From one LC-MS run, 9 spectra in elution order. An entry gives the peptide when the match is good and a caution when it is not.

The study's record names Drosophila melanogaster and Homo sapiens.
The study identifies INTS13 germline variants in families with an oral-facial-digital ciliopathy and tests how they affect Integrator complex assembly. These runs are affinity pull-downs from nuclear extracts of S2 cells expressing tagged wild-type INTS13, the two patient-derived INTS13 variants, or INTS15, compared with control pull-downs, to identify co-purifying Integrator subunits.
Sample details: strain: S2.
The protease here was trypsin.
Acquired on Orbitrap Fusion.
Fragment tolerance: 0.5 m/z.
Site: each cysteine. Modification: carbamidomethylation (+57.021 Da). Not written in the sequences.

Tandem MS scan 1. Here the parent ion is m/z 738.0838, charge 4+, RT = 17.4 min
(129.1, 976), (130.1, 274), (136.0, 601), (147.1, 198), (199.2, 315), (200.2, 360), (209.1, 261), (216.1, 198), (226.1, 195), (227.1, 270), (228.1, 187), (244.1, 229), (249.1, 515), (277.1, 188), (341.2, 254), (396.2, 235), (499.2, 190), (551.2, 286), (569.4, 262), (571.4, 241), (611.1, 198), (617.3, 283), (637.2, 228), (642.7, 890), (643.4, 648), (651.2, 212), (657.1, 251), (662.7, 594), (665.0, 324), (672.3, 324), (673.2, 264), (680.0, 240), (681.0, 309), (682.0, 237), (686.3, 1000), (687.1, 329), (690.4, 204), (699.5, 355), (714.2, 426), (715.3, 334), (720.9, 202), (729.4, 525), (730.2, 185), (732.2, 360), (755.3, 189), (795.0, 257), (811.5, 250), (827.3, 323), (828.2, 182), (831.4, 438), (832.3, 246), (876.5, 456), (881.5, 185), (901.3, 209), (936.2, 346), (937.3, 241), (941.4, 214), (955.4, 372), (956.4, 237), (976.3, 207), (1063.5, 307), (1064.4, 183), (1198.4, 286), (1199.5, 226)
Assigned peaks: 147.1 y1 +K, 569.4 y4 +HRE, 617.3 y10++, 876.5 y14++, 941.4 y15++ +E, 200.2 b2 +AK, 811.5 b8, 129.1 y1-H2O, 795.0 b14++ or y13++, 1198.4 b11 or y19++, 136.0 immonium Y
Proposed sequence: AKPDAAQEEEEYNLQADFTDDHREK, probability 90%
Elemental formula: C124H185N35O49
Intensity explained: 20%
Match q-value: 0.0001
Species: Drosophila melanogaster
Precursor neutral mass: 2948.306 Da

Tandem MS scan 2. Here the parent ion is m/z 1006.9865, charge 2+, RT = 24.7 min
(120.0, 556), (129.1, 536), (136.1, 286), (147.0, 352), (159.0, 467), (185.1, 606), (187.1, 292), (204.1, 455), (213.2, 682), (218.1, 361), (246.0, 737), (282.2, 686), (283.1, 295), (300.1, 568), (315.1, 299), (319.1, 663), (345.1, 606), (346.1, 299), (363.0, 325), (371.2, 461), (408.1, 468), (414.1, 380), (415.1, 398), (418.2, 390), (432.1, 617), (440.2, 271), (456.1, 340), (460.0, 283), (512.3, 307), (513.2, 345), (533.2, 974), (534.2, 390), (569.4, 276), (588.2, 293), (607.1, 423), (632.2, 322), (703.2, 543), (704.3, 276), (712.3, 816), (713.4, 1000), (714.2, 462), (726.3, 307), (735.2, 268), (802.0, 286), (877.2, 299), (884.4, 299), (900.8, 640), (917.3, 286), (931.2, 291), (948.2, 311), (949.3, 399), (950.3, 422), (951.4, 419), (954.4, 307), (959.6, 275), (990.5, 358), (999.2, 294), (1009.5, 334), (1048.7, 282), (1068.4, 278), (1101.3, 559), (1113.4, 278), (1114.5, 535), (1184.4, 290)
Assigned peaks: 147.0 y1 +K, 418.2 y4 +ASI, 533.2 y5 +D, 632.2 y6 +V, 129.1 b2 +AG, 120.0 immonium F, 534.2 y5 isotope
Proposed sequence: AGAFSCDGSLVATGSVDASIK, probability 90%
Elemental formula: C84H137N23O32S
Intensity explained: 13%
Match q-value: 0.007
Species: Drosophila melanogaster
Precursor neutral mass: 2011.958 Da

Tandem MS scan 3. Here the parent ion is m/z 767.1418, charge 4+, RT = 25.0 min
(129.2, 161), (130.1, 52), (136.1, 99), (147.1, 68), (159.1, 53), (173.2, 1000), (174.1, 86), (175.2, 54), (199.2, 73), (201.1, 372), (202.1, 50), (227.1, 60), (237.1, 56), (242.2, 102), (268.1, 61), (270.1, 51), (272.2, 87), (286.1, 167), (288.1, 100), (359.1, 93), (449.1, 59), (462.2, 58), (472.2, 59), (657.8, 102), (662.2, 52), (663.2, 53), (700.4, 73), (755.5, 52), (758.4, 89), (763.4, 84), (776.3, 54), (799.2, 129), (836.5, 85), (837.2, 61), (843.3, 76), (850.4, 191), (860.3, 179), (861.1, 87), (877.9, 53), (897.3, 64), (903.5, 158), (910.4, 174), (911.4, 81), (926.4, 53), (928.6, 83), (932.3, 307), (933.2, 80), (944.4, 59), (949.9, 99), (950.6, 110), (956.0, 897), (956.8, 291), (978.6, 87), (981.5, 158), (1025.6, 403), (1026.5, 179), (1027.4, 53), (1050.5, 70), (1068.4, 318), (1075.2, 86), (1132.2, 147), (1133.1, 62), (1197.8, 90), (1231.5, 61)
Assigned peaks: 147.1 y1 +K, 700.4 y6, 910.4 y8 +PL, 877.9 y17++, 928.6 y18++ +T, 1075.2 y21++ +VGH, 1132.2 y22++ +N, 1197.8 y23++ +M, 836.5 y24+++ +L, 860.3 y25+++ +A, 903.5 y26+++ +E, 932.3 y27+++ +S, 956.0 y28+++ +A, 201.1 b2 +TV, 272.2 b3 +A, 359.1 b4 +S, 129.2 y1-H2O, 173.2 a2, 1025.6 y9 or y20++, 136.1 immonium Y, 911.4 y8 isotope
Proposed sequence: TVASEALMNVGHTATASASLKDPLTSTTYK, probability 99%
Elemental formula: C131H217N35O47S
Intensity explained: 55%
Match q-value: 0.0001
Species: Drosophila melanogaster
Precursor neutral mass: 3064.538 Da

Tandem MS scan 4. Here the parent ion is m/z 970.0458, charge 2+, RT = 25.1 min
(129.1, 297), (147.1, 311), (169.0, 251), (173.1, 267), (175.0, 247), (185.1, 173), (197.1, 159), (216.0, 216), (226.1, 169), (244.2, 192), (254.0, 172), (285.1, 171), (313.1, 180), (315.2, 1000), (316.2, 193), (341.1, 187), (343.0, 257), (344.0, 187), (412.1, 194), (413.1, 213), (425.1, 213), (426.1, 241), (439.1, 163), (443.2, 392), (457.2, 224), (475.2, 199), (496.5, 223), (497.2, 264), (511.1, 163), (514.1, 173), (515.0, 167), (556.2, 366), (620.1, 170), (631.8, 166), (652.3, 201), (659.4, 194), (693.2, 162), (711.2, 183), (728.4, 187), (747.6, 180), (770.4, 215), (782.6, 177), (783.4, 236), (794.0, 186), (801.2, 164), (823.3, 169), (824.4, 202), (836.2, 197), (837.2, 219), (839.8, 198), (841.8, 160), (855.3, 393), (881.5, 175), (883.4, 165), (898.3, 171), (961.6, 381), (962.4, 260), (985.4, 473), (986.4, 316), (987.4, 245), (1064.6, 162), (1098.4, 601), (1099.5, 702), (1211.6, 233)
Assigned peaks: 147.1 y1 +K, 315.2 y3 +PA, 443.2 y4 +Q, 556.2 y5 +I, 770.4 y7 +TI, 898.3 y8 +Q, 985.4 y9 +S, 1098.4 y10 +I, 1211.6 y11 +I, 173.1 b2 +TA, 475.2 b5 +TNS, 728.4 b8 +GPV, 129.1 y1-H2O, 425.1 y4-H2O, 426.1 y4-NH3, 652.3 y6-NH3, 457.2 b5-H2O, 514.1 b6-H2O, 711.2 b8-NH3, 823.3 b9-H2O, 824.4 b9-NH3 or y16-H2O++, 986.4 y9 isotope
Proposed sequence: TATNSGPVIISQTIIQPAK, probability 99%
Elemental formula: C85H147N23O28
Intensity explained: 42%
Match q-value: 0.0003
Species: Drosophila melanogaster
Precursor neutral mass: 1938.077 Da

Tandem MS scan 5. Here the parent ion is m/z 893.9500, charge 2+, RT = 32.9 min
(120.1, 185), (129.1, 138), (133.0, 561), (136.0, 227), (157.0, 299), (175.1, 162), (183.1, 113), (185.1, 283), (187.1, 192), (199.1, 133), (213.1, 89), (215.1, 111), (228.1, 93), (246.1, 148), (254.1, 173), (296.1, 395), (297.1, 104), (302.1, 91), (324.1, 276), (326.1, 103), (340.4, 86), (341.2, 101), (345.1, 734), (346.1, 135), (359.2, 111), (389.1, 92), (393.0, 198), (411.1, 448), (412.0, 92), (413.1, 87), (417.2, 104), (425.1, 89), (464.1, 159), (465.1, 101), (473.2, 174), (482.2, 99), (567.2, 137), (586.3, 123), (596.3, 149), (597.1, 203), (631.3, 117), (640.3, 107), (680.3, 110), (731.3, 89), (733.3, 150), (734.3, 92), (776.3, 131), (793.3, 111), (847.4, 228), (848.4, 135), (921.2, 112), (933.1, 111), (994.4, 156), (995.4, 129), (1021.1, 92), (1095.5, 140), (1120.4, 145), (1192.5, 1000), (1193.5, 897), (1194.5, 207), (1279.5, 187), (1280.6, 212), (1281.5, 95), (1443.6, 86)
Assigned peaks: 175.1 y1 +R, 246.1 y2 +A, 359.2 y3 +L, 473.2 y4 +N, 586.3 y5 +L, 733.3 y6 +F, 847.4 y7 +N, 994.4 y8 +F, 1095.5 y9 +T, 1192.5 y10 +P, 1279.5 y11 +S, 640.3 y11++, 185.1 b2 +AI, 345.1 b3 +C, 793.3 b7, 341.2 y3-H2O, 567.2 a5, 157.0 a2 or y1-H2O, 120.1 immonium F, 136.0 immonium Y, 734.3 y6 isotope, 848.4 y7 isotope, 1193.5 y10 isotope
Proposed sequence: AICYSPTFNFLNLAR, probability 99%
Elemental formula: C82H123N21O22S
Intensity explained: 49%
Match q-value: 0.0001
Species: Drosophila melanogaster
Precursor neutral mass: 1785.885 Da

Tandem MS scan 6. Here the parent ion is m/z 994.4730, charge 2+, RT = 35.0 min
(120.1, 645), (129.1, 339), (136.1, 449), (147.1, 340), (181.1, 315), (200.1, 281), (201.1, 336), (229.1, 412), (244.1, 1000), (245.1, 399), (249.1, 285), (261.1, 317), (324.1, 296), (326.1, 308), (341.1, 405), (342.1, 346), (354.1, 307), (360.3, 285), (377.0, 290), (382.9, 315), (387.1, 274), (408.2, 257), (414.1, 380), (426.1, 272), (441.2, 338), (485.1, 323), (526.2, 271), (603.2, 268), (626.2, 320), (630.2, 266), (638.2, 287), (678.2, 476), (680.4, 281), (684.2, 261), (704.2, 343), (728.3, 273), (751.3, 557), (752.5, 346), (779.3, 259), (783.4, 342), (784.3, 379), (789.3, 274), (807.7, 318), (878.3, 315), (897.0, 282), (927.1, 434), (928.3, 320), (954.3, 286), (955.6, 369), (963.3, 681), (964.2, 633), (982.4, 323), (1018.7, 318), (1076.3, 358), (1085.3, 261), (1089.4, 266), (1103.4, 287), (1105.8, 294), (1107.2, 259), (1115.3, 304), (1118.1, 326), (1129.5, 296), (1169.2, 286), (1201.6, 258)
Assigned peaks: none made
Proposed sequence: none found
Precursor neutral mass: 1986.931 Da

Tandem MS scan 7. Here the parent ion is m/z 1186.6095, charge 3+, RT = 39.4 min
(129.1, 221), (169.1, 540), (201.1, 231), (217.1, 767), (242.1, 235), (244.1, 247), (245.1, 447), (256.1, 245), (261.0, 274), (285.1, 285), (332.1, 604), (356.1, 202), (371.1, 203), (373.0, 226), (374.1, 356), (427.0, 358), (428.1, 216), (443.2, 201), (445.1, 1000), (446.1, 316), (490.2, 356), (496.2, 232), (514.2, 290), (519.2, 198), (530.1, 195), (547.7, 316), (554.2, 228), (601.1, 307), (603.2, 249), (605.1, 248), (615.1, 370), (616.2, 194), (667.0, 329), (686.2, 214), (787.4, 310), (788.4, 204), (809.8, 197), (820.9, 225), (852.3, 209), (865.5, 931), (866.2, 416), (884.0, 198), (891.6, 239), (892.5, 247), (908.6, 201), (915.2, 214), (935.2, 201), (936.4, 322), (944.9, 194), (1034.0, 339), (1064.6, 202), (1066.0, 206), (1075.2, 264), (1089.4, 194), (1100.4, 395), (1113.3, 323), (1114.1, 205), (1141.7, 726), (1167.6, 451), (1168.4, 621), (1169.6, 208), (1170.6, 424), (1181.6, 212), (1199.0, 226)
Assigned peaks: 490.2 y4, 603.2 y5 +L, 787.4 y7 +AL, 1100.4 y10 +PTD, 865.5 y15++, 1064.6 y19++, 1113.3 y20++ +P, 1141.7 y21++ +G, 1199.0 y22++ +N, 245.1 b2 +IM, 374.1 b3 +E, 445.1 b4 +A, 936.4 b9, 915.2 b18++, 129.1 y1-H2O, 356.1 b3-H2O, 217.1 a2, 446.1 b4 isotope, 788.4 y7 isotope
Proposed sequence: IMEALSSGFLINGPGLLDPCEKDPTDALLELTK, probability 90%
Elemental formula: C157H257N37O52S2
Intensity explained: 38%
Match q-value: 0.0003
Species: Drosophila melanogaster
Precursor neutral mass: 3556.807 Da

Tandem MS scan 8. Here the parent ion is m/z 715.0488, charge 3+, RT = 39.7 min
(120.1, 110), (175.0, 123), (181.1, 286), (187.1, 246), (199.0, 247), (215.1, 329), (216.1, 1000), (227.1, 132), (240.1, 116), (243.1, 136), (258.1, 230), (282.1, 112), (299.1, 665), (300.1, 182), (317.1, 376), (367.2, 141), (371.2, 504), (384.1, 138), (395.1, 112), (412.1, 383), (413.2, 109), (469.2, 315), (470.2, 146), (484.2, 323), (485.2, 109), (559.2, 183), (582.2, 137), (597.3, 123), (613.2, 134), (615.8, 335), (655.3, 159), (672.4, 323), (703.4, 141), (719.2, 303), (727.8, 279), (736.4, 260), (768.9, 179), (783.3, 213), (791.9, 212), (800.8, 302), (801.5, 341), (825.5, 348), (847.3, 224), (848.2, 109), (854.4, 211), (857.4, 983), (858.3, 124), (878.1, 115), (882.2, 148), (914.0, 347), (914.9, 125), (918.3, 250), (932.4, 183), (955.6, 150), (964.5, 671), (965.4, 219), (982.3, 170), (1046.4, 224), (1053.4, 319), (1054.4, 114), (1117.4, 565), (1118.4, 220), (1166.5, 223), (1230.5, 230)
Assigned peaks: 175.0 y1 +R, 469.2 y3 +FM[Oxidation], 582.2 y4 +I, 719.2 y5 +H, 847.3 y6 +Q, 918.3 y7 +A, 1046.4 y8 +Q, 1117.4 y9 +A, 559.2 y9++, 1230.5 y10 +I, 615.8 y10++, 736.4 y12++ +QI, 800.8 y13++ +E, 857.4 y14++ +L, 914.0 y15++ +I, 964.5 y16++ +T, 216.1 b2 +SQ, 317.1 b3 +T, 613.2 b11++, 955.6 y16-H2O++, 199.0 b2-NH3, 299.1 b3-H2O, 412.1 b4-H2O, 655.3 b6-NH3, 783.3 b7-NH3, 672.4 b6 or y11++, 120.1 immonium F, 848.2 y6 isotope, 1118.4 y9 isotope
Proposed sequence: SQTILEQIIAQAQHIFM[Oxidation]R, probability 99%
Elemental formula: C94H155N27O28S
Intensity explained: 58%
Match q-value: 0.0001
Species: Drosophila melanogaster
Precursor neutral mass: 2142.125 Da

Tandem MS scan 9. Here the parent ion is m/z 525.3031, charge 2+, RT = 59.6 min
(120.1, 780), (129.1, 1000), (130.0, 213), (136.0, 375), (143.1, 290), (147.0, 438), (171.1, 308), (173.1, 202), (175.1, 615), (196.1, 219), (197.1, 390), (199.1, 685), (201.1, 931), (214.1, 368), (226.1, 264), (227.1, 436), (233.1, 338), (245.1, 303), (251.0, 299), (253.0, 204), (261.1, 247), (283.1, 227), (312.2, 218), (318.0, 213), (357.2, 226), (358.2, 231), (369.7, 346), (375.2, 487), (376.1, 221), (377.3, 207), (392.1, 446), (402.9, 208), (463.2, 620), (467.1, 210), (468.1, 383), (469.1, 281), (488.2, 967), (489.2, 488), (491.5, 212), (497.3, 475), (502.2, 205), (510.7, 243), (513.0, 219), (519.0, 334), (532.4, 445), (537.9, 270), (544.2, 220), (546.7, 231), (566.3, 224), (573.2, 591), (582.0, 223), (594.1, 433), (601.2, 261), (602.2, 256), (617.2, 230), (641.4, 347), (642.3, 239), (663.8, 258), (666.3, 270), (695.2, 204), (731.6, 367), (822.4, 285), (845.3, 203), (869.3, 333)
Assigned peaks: none made
Proposed sequence: no reliable match
Precursor neutral mass: 1048.592 Da